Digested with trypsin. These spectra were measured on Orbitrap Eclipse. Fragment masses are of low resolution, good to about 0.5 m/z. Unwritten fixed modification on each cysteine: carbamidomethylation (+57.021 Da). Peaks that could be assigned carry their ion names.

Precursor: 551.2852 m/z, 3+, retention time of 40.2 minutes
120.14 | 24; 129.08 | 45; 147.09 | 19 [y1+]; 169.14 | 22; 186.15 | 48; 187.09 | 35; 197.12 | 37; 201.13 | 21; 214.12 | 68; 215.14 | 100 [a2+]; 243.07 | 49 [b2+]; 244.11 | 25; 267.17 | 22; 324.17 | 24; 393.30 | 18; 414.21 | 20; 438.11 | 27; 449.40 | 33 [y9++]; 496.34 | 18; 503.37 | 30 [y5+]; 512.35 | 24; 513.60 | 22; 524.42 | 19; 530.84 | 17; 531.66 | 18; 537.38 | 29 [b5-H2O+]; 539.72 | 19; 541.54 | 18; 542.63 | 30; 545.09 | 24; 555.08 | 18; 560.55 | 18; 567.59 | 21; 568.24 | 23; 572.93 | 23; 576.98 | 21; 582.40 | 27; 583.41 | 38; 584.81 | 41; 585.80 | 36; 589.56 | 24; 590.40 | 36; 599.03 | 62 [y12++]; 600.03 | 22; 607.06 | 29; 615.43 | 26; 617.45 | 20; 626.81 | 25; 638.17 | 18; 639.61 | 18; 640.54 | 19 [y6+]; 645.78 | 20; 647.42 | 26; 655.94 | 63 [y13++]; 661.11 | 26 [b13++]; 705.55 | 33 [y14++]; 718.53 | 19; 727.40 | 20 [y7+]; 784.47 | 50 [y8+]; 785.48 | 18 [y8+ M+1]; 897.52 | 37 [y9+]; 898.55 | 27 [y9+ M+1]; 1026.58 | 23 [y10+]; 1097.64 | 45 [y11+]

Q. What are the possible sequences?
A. ELVNVAELGSHGNANK
Probability correct: 99%
Other candidates: none in contention

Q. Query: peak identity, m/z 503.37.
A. Peak at m/z 503.37, assigned y5+: the last 5 residues (GNANK), charge 1+.